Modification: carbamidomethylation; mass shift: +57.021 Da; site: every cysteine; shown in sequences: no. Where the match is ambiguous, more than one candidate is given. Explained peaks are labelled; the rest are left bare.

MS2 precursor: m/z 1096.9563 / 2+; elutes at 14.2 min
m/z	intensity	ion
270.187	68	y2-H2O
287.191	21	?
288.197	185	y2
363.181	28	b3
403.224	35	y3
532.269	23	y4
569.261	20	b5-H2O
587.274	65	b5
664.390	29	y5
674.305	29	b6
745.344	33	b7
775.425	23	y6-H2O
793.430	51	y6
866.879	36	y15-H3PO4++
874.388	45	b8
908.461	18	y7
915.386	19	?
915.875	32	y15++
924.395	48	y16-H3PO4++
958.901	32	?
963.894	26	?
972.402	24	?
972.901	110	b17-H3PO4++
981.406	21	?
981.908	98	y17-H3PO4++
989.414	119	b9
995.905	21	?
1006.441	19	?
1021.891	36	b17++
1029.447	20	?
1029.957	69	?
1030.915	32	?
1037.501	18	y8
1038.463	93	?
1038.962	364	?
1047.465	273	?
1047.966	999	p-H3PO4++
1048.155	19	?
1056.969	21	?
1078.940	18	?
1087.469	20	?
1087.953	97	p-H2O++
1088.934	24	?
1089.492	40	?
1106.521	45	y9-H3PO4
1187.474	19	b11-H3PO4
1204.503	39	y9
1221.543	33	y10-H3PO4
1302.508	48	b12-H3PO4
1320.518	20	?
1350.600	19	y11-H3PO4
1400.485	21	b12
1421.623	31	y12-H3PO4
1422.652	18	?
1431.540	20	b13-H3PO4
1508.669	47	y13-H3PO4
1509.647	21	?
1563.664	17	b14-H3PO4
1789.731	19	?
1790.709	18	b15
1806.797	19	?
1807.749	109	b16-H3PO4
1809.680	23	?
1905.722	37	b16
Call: K(+4.03)DDSHSAEDS(+79.97)EDEK(+4.03)EDHK(+4.03), 0.99
Mods: a SILAC label on K1, phosphorylation on S10, a SILAC label on K14 and a SILAC label on K18
Chemical formula: C82H114[2H]12N25O43P
Monoisotopic mass: 2191.8932 Da
Error: +2.2 ppm
Share of listed intensity explained: 68%
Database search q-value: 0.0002
Residues whose order the peaks leave open: K1-D3, S4-H5

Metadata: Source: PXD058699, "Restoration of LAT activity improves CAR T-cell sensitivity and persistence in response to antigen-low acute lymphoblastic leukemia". Sampled organism(s): Homo sapiens. The sample: strain: Jurkat (CD22BBz CAR clone) co-incubated with NALM6; material: cells; time: 15 min co-incubation; extract: phosphopeptides (TiO2 and Fe-NTA enrichment); fraction: high pH fraction 11. Digestion: trypsin. The peptide ions were fragmented by HCD; the mass spectrometer was Q Exactive HF-X.